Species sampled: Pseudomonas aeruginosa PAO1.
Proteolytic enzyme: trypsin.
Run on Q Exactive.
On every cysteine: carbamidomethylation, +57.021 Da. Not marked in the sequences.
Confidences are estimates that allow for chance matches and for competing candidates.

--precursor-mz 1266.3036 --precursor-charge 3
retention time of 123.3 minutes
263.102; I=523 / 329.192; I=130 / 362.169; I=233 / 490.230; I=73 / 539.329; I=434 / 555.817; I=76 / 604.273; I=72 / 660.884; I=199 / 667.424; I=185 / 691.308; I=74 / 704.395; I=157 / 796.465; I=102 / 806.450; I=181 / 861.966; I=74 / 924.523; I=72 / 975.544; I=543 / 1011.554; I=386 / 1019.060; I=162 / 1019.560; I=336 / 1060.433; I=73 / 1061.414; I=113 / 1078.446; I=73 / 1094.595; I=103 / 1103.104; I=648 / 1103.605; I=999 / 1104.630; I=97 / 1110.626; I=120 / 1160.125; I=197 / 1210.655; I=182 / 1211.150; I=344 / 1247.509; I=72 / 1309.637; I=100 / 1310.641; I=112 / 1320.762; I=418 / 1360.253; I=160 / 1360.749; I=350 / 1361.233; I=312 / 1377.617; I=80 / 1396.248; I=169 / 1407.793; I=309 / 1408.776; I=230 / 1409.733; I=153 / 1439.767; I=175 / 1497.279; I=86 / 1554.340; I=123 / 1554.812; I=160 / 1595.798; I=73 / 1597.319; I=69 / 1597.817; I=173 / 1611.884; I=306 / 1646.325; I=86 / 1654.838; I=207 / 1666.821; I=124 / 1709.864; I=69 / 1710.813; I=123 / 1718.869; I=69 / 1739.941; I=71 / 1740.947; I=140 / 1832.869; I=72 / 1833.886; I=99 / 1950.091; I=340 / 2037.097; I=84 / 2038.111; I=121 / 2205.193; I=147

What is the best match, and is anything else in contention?
DFVQNSNDSAWLTNPASPLQGFSPLVSQEKPIGPR
Confidence: 0.99

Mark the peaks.
263.102 -> b2, 329.192 -> y3, 362.169 -> b3, 490.230 -> b4, 539.329 -> y5, 555.817 -> y10 2+, 604.273 -> b5, 660.884 -> y12 2+, 667.424 -> y6, 691.308 -> b6, 704.395 -> y13 2+, 796.465 -> y7, 806.450 -> y15 2+, 861.966 -> y16-NH3 2+, 924.523 -> y8, 975.544 -> y18 2+, 1011.554 -> y9, 1019.060 -> y19 2+, 1019.560 -> y19 2+ M+1, 1060.433 -> b10-H2O, 1061.414 -> b10-NH3, 1078.446 -> b10, 1094.595 -> y21-NH3 2+, 1103.104 -> y21 2+, 1103.605 -> y21 2+ M+1, 1110.626 -> y10, 1160.125 -> y22 2+, 1210.655 -> y23 2+, 1211.150 -> y23 2+ M+1, 1247.509 -> b11-NH3, 1320.762 -> y12, 1377.617 -> b12, 1407.793 -> y13, 1597.319 -> y30 2+, 1597.817 -> y30 2+ M+1, 1611.884 -> y15, 1709.864 -> y32-NH3 2+, 1739.941 -> y16, 1740.947 -> y16 M+1, 1950.091 -> y18, 2037.097 -> y19, 2038.111 -> y19 M+1, 2205.193 -> y21

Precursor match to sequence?
The calculated value is m/z 1266.3025, and the resulting error is +0.9 ppm.